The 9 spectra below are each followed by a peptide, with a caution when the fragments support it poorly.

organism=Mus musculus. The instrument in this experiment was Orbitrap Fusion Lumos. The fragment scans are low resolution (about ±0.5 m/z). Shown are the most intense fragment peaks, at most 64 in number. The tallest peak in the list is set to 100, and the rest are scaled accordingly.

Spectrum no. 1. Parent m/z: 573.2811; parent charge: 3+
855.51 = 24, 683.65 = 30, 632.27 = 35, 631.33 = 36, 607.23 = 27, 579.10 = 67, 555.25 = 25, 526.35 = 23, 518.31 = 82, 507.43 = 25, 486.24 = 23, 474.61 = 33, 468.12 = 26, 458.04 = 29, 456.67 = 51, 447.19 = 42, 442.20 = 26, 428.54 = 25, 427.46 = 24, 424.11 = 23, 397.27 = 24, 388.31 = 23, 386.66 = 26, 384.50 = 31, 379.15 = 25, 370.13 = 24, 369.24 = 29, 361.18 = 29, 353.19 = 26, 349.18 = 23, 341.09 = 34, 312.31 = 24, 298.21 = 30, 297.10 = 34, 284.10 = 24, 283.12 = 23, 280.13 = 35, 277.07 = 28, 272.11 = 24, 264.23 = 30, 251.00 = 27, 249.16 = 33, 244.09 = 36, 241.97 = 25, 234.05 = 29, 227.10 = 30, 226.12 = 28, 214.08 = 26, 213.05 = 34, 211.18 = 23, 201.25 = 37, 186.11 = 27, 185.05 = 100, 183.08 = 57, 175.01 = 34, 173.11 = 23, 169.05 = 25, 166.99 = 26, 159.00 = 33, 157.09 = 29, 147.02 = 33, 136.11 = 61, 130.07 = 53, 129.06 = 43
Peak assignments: b2 = 185.05, y6 = 518.31, y12(2+) = 579.10, y5 = 447.19, y7 = 631.33, y1 = 175.01, y8(2+) = 384.50, y14(2+) = 683.65, a2 or y1-H2O = 157.09, y9(2+) = 428.54, y9 = 855.51
Leading candidate: SPS(ph)PISTLSHLAGSAGR, probability 45%; SPSPIST(ph)LSHLAGSAGR, probability 25%; SPSPISTLS(ph)HLAGSAGR, probability 10%; SPSPIS(ph)TLSHLAGSAGR, probability 10%
Same sequence; the site is what is uncertain.

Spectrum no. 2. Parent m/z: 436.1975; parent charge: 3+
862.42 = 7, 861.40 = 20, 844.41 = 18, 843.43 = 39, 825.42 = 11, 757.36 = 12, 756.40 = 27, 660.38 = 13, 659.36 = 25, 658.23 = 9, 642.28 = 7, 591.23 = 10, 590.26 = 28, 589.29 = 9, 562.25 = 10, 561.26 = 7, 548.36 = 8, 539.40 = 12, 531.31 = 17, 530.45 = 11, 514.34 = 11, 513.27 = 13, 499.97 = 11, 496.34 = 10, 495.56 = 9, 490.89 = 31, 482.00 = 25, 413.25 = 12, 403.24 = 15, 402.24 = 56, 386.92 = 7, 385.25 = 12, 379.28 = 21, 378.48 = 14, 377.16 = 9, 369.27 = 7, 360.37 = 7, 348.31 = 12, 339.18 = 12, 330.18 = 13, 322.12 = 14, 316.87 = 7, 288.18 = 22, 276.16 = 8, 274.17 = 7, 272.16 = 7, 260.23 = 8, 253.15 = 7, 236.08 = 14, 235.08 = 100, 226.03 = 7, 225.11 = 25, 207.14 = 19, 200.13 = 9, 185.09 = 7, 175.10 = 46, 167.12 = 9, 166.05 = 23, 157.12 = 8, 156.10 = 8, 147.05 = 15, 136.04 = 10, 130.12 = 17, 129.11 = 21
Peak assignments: y3 = 402.24, y1 = 175.10, y2 = 288.18, y8-H3PO4 = 861.40, y4 = 531.31, y3 M+1 = 403.24, b3-H2O = 330.18, y4-H2O = 513.27, y3-NH3 = 385.25, b3 = 348.31, y9-H3PO4(2+) = 499.97, y1-H2O = 157.12, y10-H3PO4(2+) = 548.36, y8-H3PO4 M+1 = 862.42
Leading candidate: IPHS(ph)SSSENIR, probability 30%; IPHSS(ph)SSENIR, probability 25%; IPHSSSS(ph)ENIR, probability 20%; IPHSSS(ph)SENIR, probability 20%
Same sequence; the site is what is uncertain.

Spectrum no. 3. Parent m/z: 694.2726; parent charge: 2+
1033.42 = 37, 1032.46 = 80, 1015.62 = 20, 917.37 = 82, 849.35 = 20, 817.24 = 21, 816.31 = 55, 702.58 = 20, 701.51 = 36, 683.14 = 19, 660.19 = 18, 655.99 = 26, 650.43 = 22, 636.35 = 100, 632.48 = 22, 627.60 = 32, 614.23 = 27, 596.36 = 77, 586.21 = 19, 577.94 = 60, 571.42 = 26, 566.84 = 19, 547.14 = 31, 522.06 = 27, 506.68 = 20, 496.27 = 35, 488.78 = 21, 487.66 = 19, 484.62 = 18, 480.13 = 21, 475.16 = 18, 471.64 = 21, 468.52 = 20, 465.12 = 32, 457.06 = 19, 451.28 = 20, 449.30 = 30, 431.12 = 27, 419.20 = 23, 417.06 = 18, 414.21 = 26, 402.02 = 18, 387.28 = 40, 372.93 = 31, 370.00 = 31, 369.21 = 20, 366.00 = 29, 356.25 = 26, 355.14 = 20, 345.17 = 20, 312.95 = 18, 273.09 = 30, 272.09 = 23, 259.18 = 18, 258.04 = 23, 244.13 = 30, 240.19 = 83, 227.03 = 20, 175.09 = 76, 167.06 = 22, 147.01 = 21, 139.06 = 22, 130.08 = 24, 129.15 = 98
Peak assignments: b2-H2O = 240.19, y9-H3PO4 = 917.37, y10-H3PO4 = 1032.46, y1 = 175.09, y8-H3PO4 or b8-H2O = 816.31, y3 = 387.28, y10-H3PO4 M+1 = 1033.42, b3 = 372.93, y2-NH3 = 273.09, y6-H3PO4 = 614.23, b3-NH3 = 356.25, b2 = 258.04, y2-H2O = 272.09, a3 = 345.17, b3-H2O = 355.14, y3-H2O = 369.21, b4-NH3 = 457.06
Leading candidate: EKDTDSTGS(ph)PDR, probability 65%; EKDTDS(ph)TGSPDR, probability 30%
Same sequence; the site is what is uncertain.

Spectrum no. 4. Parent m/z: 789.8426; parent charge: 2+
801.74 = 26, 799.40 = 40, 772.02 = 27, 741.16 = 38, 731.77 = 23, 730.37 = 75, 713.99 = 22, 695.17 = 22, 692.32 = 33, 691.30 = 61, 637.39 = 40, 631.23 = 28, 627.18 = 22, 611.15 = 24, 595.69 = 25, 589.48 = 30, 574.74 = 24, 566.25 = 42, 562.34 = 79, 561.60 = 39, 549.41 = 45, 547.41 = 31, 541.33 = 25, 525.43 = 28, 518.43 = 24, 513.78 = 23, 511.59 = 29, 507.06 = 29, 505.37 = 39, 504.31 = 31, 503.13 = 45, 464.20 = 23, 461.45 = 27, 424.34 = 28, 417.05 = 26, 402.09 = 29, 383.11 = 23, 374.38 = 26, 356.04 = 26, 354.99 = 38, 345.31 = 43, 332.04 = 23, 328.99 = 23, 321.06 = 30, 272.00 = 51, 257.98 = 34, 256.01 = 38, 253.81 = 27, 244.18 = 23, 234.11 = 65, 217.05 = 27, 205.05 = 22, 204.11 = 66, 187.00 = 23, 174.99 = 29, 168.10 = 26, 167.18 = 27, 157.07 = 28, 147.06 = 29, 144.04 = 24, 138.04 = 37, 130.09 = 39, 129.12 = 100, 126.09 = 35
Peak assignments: y1-H2O = 129.12, y6 = 562.34, y8 = 730.37, y2 = 234.11, b4 = 345.31, y9-H3PO4 = 799.40, y5 = 505.37, y11(2+) = 561.60, precursor-H3PO4(2+) = 741.16, b3 = 257.98, y3 = 321.06, y1 = 147.06, y2-NH3 = 217.05
Leading candidate: AEGSLHSS(ph)PAGPSSSK, probability 55%; AEGSLHS(ph)SPAGPSSSK, probability 35%; AEGS(ph)LHSSPAGPSSSK, probability 5%
Same sequence; the site is what is uncertain.

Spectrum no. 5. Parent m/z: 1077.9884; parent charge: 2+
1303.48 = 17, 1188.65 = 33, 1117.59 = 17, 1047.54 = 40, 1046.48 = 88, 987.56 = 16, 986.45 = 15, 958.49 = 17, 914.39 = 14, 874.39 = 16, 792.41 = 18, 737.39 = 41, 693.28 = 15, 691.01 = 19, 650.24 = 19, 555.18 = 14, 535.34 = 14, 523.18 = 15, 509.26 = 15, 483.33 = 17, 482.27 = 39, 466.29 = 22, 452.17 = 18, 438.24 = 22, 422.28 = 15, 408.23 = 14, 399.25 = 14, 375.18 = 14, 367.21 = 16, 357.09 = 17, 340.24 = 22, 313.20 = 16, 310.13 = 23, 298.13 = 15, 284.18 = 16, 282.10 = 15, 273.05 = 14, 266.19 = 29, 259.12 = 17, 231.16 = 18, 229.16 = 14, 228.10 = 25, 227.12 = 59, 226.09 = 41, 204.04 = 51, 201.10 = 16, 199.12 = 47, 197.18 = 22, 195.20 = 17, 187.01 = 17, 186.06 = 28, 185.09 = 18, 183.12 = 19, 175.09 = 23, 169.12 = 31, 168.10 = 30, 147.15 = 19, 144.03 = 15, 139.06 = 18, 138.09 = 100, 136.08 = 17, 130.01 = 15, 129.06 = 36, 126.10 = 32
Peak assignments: none
Leading candidate: unassigned

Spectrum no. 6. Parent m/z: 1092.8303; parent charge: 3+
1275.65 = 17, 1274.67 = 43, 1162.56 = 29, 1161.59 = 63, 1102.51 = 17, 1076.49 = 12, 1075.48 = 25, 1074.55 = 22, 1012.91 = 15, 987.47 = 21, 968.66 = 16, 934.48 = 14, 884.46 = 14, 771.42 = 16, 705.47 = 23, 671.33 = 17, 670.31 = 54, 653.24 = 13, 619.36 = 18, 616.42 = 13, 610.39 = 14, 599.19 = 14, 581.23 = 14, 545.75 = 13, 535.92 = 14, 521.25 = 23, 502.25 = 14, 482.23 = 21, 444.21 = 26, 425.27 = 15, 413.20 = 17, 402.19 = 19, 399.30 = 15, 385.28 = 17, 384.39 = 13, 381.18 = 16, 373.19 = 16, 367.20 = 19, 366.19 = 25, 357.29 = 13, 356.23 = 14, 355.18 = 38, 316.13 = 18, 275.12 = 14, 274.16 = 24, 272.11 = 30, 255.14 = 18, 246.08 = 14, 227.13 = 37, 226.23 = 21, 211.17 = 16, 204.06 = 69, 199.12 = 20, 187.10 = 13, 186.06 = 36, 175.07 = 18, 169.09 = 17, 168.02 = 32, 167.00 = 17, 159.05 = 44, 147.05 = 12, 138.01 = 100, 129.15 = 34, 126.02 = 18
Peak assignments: none
Leading candidate: no confident match

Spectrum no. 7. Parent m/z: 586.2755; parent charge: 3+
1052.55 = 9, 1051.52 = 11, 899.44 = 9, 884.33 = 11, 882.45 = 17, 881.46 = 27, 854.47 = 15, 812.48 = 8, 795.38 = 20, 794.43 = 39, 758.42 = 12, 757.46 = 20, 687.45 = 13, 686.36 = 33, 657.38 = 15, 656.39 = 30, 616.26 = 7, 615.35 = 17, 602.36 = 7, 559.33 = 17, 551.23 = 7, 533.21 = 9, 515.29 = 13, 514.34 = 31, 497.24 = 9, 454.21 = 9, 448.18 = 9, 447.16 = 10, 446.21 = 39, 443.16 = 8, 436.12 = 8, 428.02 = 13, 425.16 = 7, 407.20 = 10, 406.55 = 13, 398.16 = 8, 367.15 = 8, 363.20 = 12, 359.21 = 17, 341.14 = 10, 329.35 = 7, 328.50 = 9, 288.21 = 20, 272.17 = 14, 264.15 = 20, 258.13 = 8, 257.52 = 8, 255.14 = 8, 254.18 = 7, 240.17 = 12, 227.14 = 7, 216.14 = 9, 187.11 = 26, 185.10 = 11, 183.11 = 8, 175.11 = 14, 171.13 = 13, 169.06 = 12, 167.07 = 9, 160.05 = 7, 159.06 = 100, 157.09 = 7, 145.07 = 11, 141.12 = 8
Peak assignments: a2 = 159.06, y4 = 446.21, y6 = 656.39, b2 = 187.11, y3 = 359.21, y5 = 559.33, y6 M+1 = 657.38, y1 = 175.11, y2 = 272.17, y7-H3PO4(2+) = 363.20, b2-H2O = 169.06, y4 M+1 = 447.16, y9-H3PO4 = 899.44, y8-H3PO4 = 812.48, y2-NH3 = 255.14, y2-H2O = 254.18, y1-H2O = 157.09
Leading candidate: SVSGASTGLSSS(ph)PLSSPR, probability 90%; SVSGASTGLSS(ph)SPLSSPR, probability 5%
Same sequence; the site is what is uncertain.
Modifications: phosphorylation on S12
Precursor error: +0.4 ppm
Residues whose order the peaks leave open: S1-V2, S3-S12

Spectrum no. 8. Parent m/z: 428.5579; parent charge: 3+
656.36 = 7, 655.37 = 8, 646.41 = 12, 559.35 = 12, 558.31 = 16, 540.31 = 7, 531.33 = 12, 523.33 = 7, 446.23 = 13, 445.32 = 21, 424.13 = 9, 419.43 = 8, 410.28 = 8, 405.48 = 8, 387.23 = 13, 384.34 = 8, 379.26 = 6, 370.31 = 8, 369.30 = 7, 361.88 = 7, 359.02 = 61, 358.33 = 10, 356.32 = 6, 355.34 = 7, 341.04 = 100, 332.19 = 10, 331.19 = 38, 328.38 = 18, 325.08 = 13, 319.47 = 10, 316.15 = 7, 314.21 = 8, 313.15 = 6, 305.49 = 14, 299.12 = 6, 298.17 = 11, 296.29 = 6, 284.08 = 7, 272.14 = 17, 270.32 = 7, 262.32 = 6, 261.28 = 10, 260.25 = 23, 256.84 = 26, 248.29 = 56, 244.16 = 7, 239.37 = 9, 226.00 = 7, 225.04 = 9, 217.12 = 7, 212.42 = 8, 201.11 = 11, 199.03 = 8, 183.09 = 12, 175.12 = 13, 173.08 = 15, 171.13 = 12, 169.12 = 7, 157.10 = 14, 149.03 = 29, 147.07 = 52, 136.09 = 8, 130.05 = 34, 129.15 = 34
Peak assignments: y1 = 147.07, y3 = 331.19, b2(2+) or y1-H2O = 129.15, y2 = 260.25, b6-H3PO4(2+) = 328.38, y6 = 646.41, y5 = 531.33, b6-H3PO4 = 655.37, y3-NH3 = 314.21, b5-H3PO4 = 540.31, y3-H2O = 313.15
Leading candidate: KKDS(ph)VDTVAIK, probability 95%
Modifications: phosphorylation on S4
Precursor error: -1.2 ppm
Residues whose order the peaks leave open: K1-V5, T7-V8

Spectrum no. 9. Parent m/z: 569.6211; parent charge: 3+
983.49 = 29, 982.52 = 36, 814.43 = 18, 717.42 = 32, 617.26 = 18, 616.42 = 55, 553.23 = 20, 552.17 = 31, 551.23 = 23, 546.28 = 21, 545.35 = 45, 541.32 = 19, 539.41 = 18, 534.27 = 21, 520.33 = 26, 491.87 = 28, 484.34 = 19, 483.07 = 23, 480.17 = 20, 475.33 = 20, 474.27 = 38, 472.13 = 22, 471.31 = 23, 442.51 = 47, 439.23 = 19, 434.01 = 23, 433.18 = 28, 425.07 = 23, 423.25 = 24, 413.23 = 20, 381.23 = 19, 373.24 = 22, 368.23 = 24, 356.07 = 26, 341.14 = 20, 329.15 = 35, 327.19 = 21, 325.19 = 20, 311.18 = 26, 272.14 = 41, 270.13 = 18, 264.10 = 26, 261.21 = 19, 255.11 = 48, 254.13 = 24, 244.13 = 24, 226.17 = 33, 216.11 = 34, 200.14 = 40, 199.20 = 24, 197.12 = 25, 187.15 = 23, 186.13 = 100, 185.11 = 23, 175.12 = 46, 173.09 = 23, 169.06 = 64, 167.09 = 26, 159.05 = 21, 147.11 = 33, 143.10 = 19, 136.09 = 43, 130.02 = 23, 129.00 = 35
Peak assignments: b2 = 186.13, b2-NH3 = 169.06, y6 = 616.42, y1 = 175.12, y5 = 545.35, y2 = 272.14, y4 = 474.27, y7 = 717.42, y3 = 373.24, y6 M+1 = 617.26, y8 = 814.43
Leading candidate: GQLTNIVS(ph)PTAATTPR, probability 95%
Modifications: phosphorylation on S8
Precursor error: +0.9 ppm
Residues whose order the peaks leave open: G1-Q2, L3-S8